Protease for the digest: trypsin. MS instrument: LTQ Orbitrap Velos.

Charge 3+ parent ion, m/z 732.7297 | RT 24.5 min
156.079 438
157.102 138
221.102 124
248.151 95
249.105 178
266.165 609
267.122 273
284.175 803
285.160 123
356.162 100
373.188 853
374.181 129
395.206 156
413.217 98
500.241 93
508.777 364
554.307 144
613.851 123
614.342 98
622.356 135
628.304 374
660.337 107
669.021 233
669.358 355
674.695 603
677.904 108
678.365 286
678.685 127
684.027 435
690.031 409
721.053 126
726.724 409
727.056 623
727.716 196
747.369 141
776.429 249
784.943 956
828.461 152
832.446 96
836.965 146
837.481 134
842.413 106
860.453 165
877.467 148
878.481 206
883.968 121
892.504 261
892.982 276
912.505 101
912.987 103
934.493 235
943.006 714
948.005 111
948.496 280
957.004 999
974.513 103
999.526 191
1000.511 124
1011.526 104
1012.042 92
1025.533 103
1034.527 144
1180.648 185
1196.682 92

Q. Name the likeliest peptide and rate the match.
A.
  RTDSLSSLRPIKVDSQEHK - 0.99

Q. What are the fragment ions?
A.
mz,ion
266.165,y2-H2O
284.175,y2
356.162,b3-NH3
373.188,b3
374.181,b7^2
395.206,y3-H2O
413.217,y3
508.777,b9^2
613.851,b11^2
628.304,y5
660.337,b6
677.904,b12^2
726.724,precursor-H2O^3
727.056,precursor-NH3^3
747.369,b7
776.429,b14-NH3^2
784.943,b14^2
828.461,b15^2
842.413,y7
860.453,b8
883.968,b16-NH3^2
892.504,b16^2
912.505,y16^2
948.005,b17-H2O^2
948.496,b17-NH3^2
957.004,b17^2
999.526,b9-NH3
1011.526,y18-H2O^2
1012.042,y18-NH3^2
1025.533,b18^2
1180.648,y10

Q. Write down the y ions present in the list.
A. y2, y3, y5, y7, y10 and y16.

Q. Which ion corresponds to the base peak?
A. Peak m/z 957.004 -> b17^2: the first 17 residues (RTDSLSSLRPIKVDSQE), charge 2+.